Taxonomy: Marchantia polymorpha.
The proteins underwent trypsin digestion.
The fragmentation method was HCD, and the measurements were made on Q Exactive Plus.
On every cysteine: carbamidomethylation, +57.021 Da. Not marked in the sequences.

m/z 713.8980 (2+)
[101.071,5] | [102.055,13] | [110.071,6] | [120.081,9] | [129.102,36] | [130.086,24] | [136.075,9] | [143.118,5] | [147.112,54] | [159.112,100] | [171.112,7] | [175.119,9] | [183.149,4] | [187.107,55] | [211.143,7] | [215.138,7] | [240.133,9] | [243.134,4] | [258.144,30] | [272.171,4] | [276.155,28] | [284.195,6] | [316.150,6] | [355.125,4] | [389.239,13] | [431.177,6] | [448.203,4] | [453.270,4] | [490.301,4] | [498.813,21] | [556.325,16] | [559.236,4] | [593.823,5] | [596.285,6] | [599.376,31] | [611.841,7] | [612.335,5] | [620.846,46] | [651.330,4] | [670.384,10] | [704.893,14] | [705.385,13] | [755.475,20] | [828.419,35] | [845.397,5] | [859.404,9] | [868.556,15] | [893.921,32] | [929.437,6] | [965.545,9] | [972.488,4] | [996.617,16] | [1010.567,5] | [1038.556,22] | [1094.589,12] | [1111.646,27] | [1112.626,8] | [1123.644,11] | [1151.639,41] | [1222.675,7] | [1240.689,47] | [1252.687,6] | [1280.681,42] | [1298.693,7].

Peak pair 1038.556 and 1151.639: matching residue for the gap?
Gap 113.083: leucine or isoleucine (L/I), residue mass 113.084.

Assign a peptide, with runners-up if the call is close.
SVEDQLRPLLEK
Est. probability: 0.99
Lower-ranked matches: none

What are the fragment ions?
101.071 -> imm(Q); 102.055 -> imm(E); 129.102 -> y1-H2O; 130.086 -> y1-NH3; 147.112 -> y1; 159.112 -> a2; 183.149 -> int PL-CO; 187.107 -> b2; 211.143 -> int PL; 215.138 -> int LE-CO; 243.134 -> int LE; 258.144 -> y2-H2O; 276.155 -> y2; 316.150 -> b3; 389.239 -> y3; 431.177 -> b4; 453.270 -> int PLLE; 490.301 -> y8-NH3++; 498.813 -> y8++; 556.325 -> y9++; 559.236 -> b5; 599.376 -> y5; 611.841 -> y10-H2O++; 612.335 -> y10-NH3++; 620.846 -> y10++; 670.384 -> y11++; 704.893 -> precursor-H2O++; 705.385 -> precursor-NH3++; 755.475 -> y6; 828.419 -> b7; 868.556 -> y7; 996.617 -> y8; 1010.567 -> a9; 1038.556 -> b9; 1111.646 -> y9; 1123.644 -> a10; 1151.639 -> b10; 1222.675 -> y10-H2O; 1240.689 -> y10; 1252.687 -> a11; 1280.681 -> b11

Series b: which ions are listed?
b2, b3, b4, b5, b7, b9, b10 and b11.

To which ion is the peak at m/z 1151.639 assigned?
It is b10 at m/z 1151.639: the first 10 residues (SVEDQLRPLL), charge 1+.